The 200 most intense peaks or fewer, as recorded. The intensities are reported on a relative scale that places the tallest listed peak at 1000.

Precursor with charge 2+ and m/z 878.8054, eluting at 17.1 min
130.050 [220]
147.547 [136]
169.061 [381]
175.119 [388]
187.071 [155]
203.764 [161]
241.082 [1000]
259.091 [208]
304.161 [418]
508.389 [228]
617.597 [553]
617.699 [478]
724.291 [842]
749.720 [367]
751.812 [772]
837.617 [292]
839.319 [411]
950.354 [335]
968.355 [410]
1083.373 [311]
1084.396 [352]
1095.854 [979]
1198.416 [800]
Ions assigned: 175.119 [y1 +R], 304.161 [y2 +E], 724.291 [y5 +M[+31.9898]QE], 839.319 [y6 +D], 968.355 [y7 +E], 1198.416 [y9 +DD], 187.071 [b2 +EG], 950.354 [y7-H2O], 169.061 [b2-H2O], 241.082 [internal EE-H2O], 259.091 [internal EE]
Suggested sequence: EGEENDDEDM[+31.9898]QEER
Estimated probability: 0.85
Runners-up: something unlisted (0.15)
Modified residues: dioxidation on M10
Monoisotopic mass: 1755.6013 Da
Error: -2.9 ppm
Matched intensity: 52%
From protein: DNA-directed RNA polymerase I subunit RPA1 (POLR1A, O95602)
Protein positions: 1436-1449
Observed mass: 1755.596 Da
Order not fixed by the main ion series: E1-G2, E3-N5, M10-E12

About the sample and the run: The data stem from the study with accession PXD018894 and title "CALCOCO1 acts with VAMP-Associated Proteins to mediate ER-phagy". Taxon: Homo sapiens. The sample: strain: Flp-In T-REx HEK293; material: cell lysate; genotype: stable expression of EGFP-CALCOCO1; treatment: bait: EGFP-CALCOCO1; extract: GFP immunoprecipitate. The protease here was trypsin. Instrument: Q Exactive; fragmentation: HCD.